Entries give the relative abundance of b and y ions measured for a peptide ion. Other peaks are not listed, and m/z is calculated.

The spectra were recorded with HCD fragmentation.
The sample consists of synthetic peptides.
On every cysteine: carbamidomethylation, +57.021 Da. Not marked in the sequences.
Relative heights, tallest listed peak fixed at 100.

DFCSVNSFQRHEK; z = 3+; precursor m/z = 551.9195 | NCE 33
-----
147.1128 / 26.4 "y1"
263.1026 / 13.2 "b2"
276.1554 / 4.0 "y2"
413.2143 / 3.7 "y3"
423.1333 / 6.3 "b3"
466.2408 / 4.9 "y7^2"
523.2623 / 18.7 "y8^2"
569.3154 / 3.4 "y4"
572.7965 / 18.0 "y9^2"
616.3126 / 62.8 "y10^2"
696.3279 / 100.0 "y11^2"
754.3228 / 8.4 "b12^2"
769.8621 / 2.3 "y12^2"
844.4424 / 7.9 "y6"
931.4744 / 8.1 "y7"
1045.5173 / 15.4 "y8"
1144.5858 / 3.1 "y9"
-----

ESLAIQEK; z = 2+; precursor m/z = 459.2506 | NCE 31
-----
147.1128 / 28.5 "y1"
217.0819 / 10.4 "b2"
276.1554 / 19.6 "y2"
294.6712 / 4.4 "y5^2"
351.2133 / 5.6 "y6^2"
404.2140 / 34.9 "y3"
517.2980 / 76.5 "y4"
588.3351 / 100.0 "y5"
701.4192 / 30.3 "y6"
771.3883 / 4.0 "b7"
788.4512 / 10.6 "y7"
-----

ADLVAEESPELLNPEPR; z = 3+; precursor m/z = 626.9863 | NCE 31
-----
175.1190 / 15.5 "y1"
187.0713 / 16.9 "b2"
249.6372 / 15.3 "y4^2"
272.1717 / 58.4 "y2"
300.1554 / 52.9 "b3"
306.6586 / 1.8 "y5^2"
399.2238 / 9.5 "b4"
401.2143 / 3.8 "y3"
470.2609 / 1.9 "b5"
498.2671 / 100.0 "y4"
532.7904 / 4.4 "y9^2"
612.3100 / 71.5 "y5"
725.3940 / 29.2 "y6"
740.8676 / 2.3 "y13^2"
790.4017 / 2.2 "y14^2"
838.4781 / 20.3 "y7"
967.5208 / 15.0 "y8"
1041.4735 / 4.1 "b10"
1064.5735 / 6.6 "y9"
1151.6055 / 4.1 "y10"
1154.5576 / 1.6 "b11"
1280.6481 / 2.2 "y11"
1409.6907 / 2.1 "y12"
-----

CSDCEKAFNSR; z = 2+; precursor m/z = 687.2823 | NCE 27
-----
248.0699 / 14.1 "b2"
363.0969 / 18.1 "b3"
376.1939 / 41.7 "y3"
506.2375 / 79.0 "y8^2"
523.2623 / 47.9 "y4"
563.7509 / 92.5 "y9^2"
594.2994 / 100.0 "y5"
607.2670 / 63.9 "y10^2"
722.3944 / 69.4 "y6"
851.4370 / 20.4 "y7"
998.3706 / 14.5 "b8"
1011.4677 / 40.8 "y8"
1126.4946 / 40.1 "y9"
-----

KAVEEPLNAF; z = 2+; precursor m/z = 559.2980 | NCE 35
-----
166.0863 / 100.0 "y1"
200.1394 / 4.4 "b2"
237.1234 / 39.6 "y2"
279.1501 / 2.0 "b5^2"
299.2078 / 12.1 "b3"
327.6765 / 12.3 "b6^2"
351.1663 / 3.3 "y3"
384.2185 / 1.4 "b7^2"
428.2504 / 8.2 "b4"
441.2400 / 3.0 "b8^2"
464.2504 / 0.3 "y4"
476.7585 / 7.3 "b9^2"
557.2930 / 44.0 "b5"
561.3031 / 4.4 "y5"
654.3457 / 12.0 "b6"
767.4298 / 23.0 "b7"
881.4727 / 16.1 "b8"
952.5098 / 6.2 "b9"
-----

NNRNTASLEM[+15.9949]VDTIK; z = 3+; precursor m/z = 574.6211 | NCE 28
-----
147.1128 / 34.9 "y1"
260.1969 / 10.2 "y2"
300.6461 / 27.0 "b5^2"
336.1646 / 13.6 "b6^2"
361.2445 / 17.2 "y3"
379.6806 / 18.3 "b7^2"
385.1942 / 13.5 "b3"
426.2126 / 19.3 "y7^2"
436.2227 / 9.0 "b8^2"
476.2715 / 32.5 "y4"
482.7546 / 16.0 "y8^2"
499.2372 / 15.4 "b4"
500.7440 / 13.8 "b9^2"
526.2706 / 12.2 "y9^2"
600.2849 / 26.8 "b5"
671.3220 / 60.8 "b6"
722.3753 / 84.4 "y6"
731.8332 / 16.0 "b13^2"
747.3851 / 46.1 "y13^2"
758.3540 / 85.0 "b7"
851.4179 / 100.0 "y7"
871.4380 / 38.9 "b8"
964.5020 / 29.2 "y8"
1000.4807 / 9.0 "b9"
1051.5339 / 60.5 "y9"
-----

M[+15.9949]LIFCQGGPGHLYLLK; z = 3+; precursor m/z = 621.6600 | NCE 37
-----
147.1128 / 87.5 "y1"
187.1441 / 3.7 "y3^2"
260.1969 / 68.3 "y2"
261.1267 / 98.0 "b2"
373.2809 / 30.5 "y3"
374.2108 / 100.0 "b3"
393.7473 / 7.3 "y6^2"
422.2580 / 2.9 "y7^2"
470.7844 / 14.0 "y8^2"
499.2951 / 8.2 "y9^2"
521.2792 / 7.2 "b4"
527.8058 / 10.2 "y10^2"
536.3442 / 40.2 "y4"
591.8351 / 2.3 "y11^2"
607.7759 / 2.0 "b11^2"
649.4283 / 25.4 "y5"
671.8505 / 12.9 "y12^2"
745.3846 / 6.8 "y13^2"
786.4872 / 12.2 "y6"
801.9267 / 0.9 "y14^2"
809.3685 / 1.1 "b6"
843.5087 / 9.3 "y7"
940.5615 / 26.0 "y8"
997.5829 / 18.1 "y9"
1054.6044 / 43.3 "y10"
1077.4856 / 1.3 "b10"
1182.6630 / 6.9 "y11"
1214.5446 / 1.2 "b11"
1342.6936 / 7.0 "y12"
1489.7621 / 1.5 "y13"
-----

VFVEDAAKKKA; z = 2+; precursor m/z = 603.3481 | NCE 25
-----
218.1499 / 21.5 "y2"
247.1441 / 66.6 "b2"
346.2449 / 8.2 "y3"
430.7455 / 4.6 "y8^2"
474.3398 / 5.8 "y4"
475.2551 / 6.8 "b4"
480.2797 / 63.6 "y9^2"
545.3770 / 5.9 "y5"
553.8138 / 49.5 "y10^2"
558.8242 / 100.0 "b10^2"
590.2820 / 8.4 "b5"
616.4141 / 16.4 "y6"
661.3192 / 4.4 "b6"
731.4410 / 17.6 "y7"
732.3563 / 4.1 "b7"
860.4836 / 37.1 "y8"
959.5520 / 46.9 "y9"
988.5462 / 17.2 "b9"
1106.6205 / 5.2 "y10"
-----

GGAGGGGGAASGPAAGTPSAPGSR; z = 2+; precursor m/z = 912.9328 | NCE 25
-----
175.1190 / 4.9 "y1"
186.0873 / 0.6 "b3"
243.1088 / 1.5 "b4"
262.1510 / 1.9 "y2"
300.1302 / 2.8 "b5"
319.1725 / 3.2 "y3"
357.1517 / 6.1 "b6"
414.1732 / 3.3 "b7"
416.2252 / 92.9 "y4"
471.1946 / 4.4 "b8"
487.2623 / 13.2 "y5"
534.7753 / 1.1 "y12^2"
542.2318 / 13.9 "b9"
563.2860 / 0.8 "y13^2"
574.2944 / 4.2 "y6"
606.8020 / 1.0 "y14^2"
613.2689 / 22.8 "b10"
642.3206 / 1.0 "y15^2"
671.3471 / 100.0 "y7"
700.3009 / 19.5 "b11"
706.3499 / 1.2 "y17^2"
734.8606 / 4.0 "y18^2"
757.3223 / 12.6 "b12"
763.3713 / 5.7 "y19^2"
772.3948 / 10.9 "y8"
791.8820 / 7.0 "y20^2"
820.3928 / 11.5 "y21^2"
829.4163 / 46.5 "y9"
854.3751 / 0.7 "b13"
855.9113 / 5.3 "y22^2"
884.4221 / 1.2 "y23^2"
900.4534 / 20.7 "y10"
925.4122 / 8.5 "b14"
971.4905 / 2.4 "y11"
996.4493 / 16.2 "b15"
1053.4708 / 4.6 "b16"
1068.5432 / 30.5 "y12"
1125.5647 / 38.0 "y13"
1154.5184 / 20.1 "b17"
1212.5967 / 39.5 "y14"
1251.5713 / 0.6 "b18"
1283.6339 / 25.5 "y15"
1338.6033 / 2.2 "b19"
1354.6710 / 5.9 "y16"
1409.6404 / 14.0 "b20"
1411.6924 / 5.8 "y17"
1468.7139 / 2.7 "y18"
1506.6931 / 0.5 "b21"
1525.7354 / 1.8 "y19"
1582.7568 / 0.6 "y20"
1650.7467 / 0.8 "b23"
-----

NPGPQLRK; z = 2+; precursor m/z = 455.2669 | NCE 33
-----
147.1128 / 5.3 "y1"
212.1030 / 18.2 "b2"
269.1244 / 2.3 "b3"
303.2139 / 3.3 "y2"
321.2083 / 18.6 "y5^2"
349.7190 / 27.2 "y6^2"
382.2141 / 1.3 "b7^2"
398.2454 / 100.0 "y7^2"
416.2980 / 5.4 "y3"
544.3566 / 4.9 "y4"
641.4093 / 41.1 "y5"
698.4308 / 41.5 "y6"
795.4835 / 12.1 "y7"
-----

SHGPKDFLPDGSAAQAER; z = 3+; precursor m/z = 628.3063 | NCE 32
-----
175.1190 / 12.2 "y1"
225.0982 / 46.6 "b2"
252.1323 / 0.9 "y4^2"
282.1197 / 9.2 "b3"
287.6508 / 1.5 "y5^2"
304.1616 / 3.6 "y2"
311.6508 / 0.9 "b6^2"
323.1694 / 1.6 "y6^2"
375.1987 / 13.9 "y3"
385.1850 / 14.7 "b7^2"
395.1961 / 0.9 "y8^2"
441.7271 / 13.1 "b8^2"
490.2534 / 4.4 "b9^2"
501.2360 / 88.4 "y10^2"
503.2572 / 21.6 "y4"
507.2674 / 4.5 "b5"
547.7669 / 2.0 "b10^2"
557.7780 / 1.7 "y11^2"
574.2944 / 43.0 "y5"
576.2776 / 3.8 "b11^2"
619.7936 / 4.4 "b12^2"
622.2944 / 9.2 "b6"
645.3315 / 34.0 "y6"
655.3122 / 1.7 "b13^2"
690.8307 / 0.9 "b14^2"
732.3635 / 18.5 "y7"
769.3628 / 26.4 "b7"
789.3849 / 70.1 "y8"
790.3786 / 20.0 "b16^2"
801.3995 / 2.2 "y15^2"
829.9103 / 5.8 "y16^2"
882.4468 / 63.2 "b8"
904.4119 / 59.2 "y9"
1001.4647 / 100.0 "y10"
1094.5265 / 1.9 "b10"
1114.5487 / 1.6 "y11"
1151.5480 / 0.8 "b11"
1238.5801 / 1.0 "b12"
1261.6172 / 0.7 "y12"
1376.6440 / 0.9 "y13"
1380.6543 / 0.7 "b14"
-----

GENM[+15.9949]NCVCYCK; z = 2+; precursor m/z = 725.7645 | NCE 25
-----
147.1128 / 22.5 "y1"
187.0713 / 11.5 "b2"
301.1143 / 17.0 "b3"
307.1435 / 56.9 "y2"
448.1497 / 17.9 "b4"
470.2068 / 51.5 "y3"
562.1926 / 7.6 "b5"
575.7111 / 13.2 "y8^2"
630.2374 / 100.0 "y4"
632.7325 / 93.8 "y9^2"
697.2538 / 3.9 "y10^2"
722.2233 / 8.0 "b6"
729.3058 / 37.5 "y5"
821.2916 / 10.3 "b7"
889.3365 / 34.4 "y6"
981.3223 / 6.8 "b8"
1003.3794 / 48.0 "y7"
1144.3856 / 5.7 "b9"
1150.4148 / 14.0 "y8"
1264.4578 / 6.2 "y9"
1304.4163 / 3.2 "b10"
-----

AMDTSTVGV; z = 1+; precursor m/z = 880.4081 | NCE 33
-----
175.1077 / 13.6 "y2"
203.0849 / 35.9 "b2"
274.1761 / 10.1 "y3"
318.1118 / 58.6 "b3"
375.2238 / 2.4 "y4"
419.1595 / 100.0 "b4"
506.1915 / 7.9 "b5"
607.2392 / 8.8 "b6"
-----